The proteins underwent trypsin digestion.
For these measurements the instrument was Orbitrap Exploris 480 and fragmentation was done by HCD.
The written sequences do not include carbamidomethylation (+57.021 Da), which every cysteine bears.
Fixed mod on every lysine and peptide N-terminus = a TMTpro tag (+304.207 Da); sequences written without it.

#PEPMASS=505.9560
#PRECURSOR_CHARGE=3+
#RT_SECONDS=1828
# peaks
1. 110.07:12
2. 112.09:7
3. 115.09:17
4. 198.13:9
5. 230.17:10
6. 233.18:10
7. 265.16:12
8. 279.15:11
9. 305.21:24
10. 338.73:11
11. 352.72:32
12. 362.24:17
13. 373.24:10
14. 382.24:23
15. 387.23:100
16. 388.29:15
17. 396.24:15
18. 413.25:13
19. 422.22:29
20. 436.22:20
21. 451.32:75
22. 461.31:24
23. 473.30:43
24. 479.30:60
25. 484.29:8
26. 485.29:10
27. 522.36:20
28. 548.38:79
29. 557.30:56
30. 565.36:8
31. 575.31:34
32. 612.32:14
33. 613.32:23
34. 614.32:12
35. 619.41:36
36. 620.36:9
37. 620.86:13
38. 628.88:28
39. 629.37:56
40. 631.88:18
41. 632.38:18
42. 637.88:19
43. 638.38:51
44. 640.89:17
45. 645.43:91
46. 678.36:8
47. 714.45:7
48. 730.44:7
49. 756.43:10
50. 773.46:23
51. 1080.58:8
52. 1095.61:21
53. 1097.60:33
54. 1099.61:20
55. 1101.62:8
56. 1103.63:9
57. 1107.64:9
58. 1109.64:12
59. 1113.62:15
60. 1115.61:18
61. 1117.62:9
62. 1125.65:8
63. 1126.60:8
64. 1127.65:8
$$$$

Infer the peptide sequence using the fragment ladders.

Neutral mass 1514.846 Da (precursor m/z 505.9560, 3+).

We read the y series from the C-terminus, starting from water plus a proton (19.018):
y1 451.32: +432.30 = K(+304.21)
y2 548.38: +97.06 = P
y3 645.43: +97.05 = P
From: last y ion; to: whole peptide (MH+); difference: 870.42 = a stretch of undetermined residues

Series: b; read from: N-terminus; start: a proton (1.007):
b1 362.24: +361.23 = G with the terminal +304.21
b2 461.31: +99.07 = V

From b 461.31, y 645.43 and the neutral mass: 410.12 = a stretch of undetermined residues

Combined: GV<410.12>PPK. These steps give only the mass of each gap.

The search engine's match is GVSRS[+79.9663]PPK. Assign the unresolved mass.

Gap 410.12 -> SRS[+79.9663] (410.131)
The peptide's calculated mass is 1514.847 Da.

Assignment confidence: 0.98
Fragment assignments:
451.32 y1
548.38 y2
645.43 y3
362.24 b1
461.31 b2
352.72 b4++
436.22 b5++
714.45 y4-H3PO4
773.46 b5-H3PO4
387.23 b5-H3PO4++
484.29 b7-H3PO4++
473.30 precursor-H3PO4+++
112.09 immonium R-NH3
305.21 whole tag